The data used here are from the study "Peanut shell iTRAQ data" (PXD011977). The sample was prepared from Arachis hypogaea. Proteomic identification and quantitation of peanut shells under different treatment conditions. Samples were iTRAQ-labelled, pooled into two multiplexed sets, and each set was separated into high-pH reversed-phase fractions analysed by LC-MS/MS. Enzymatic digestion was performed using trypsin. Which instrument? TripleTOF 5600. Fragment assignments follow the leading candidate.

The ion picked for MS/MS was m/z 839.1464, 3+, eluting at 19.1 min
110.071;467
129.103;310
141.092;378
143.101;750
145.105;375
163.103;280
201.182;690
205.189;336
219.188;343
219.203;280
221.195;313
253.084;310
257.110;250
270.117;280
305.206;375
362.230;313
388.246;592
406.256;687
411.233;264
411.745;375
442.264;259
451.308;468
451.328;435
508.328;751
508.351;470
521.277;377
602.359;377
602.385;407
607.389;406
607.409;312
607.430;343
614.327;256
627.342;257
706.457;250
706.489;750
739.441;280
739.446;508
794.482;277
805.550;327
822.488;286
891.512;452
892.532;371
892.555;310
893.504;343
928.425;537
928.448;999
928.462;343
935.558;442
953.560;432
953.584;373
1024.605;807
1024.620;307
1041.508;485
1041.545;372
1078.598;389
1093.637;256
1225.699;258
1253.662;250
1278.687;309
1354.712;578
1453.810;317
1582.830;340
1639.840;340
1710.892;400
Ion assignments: b_7 1024.605 | y_4 706.489 | b_1 406.256 | b_11 1354.712 | imm(H) 110.071 | b_6-H2O 935.558 | b_3 602.385 | b_15 1710.892 | b_5-H2O++ 411.745 | b_6 953.584 | b_13 1582.830 | b_14 1639.840 | y_5 805.550 | b_12 1453.810 | y_3 607.409 | b_5-H2O 822.488 | b_4 739.441 | b_8-H2O 1093.637
Peptide: [iTRAQ8plex]-TPVHTIASN[Deamidated]AGVEGAVVVGK[iTRAQ8plex]
Estimated probability: 80%
Alternatives: something else (confidence 20%)
Observed mass: 2514.417 Da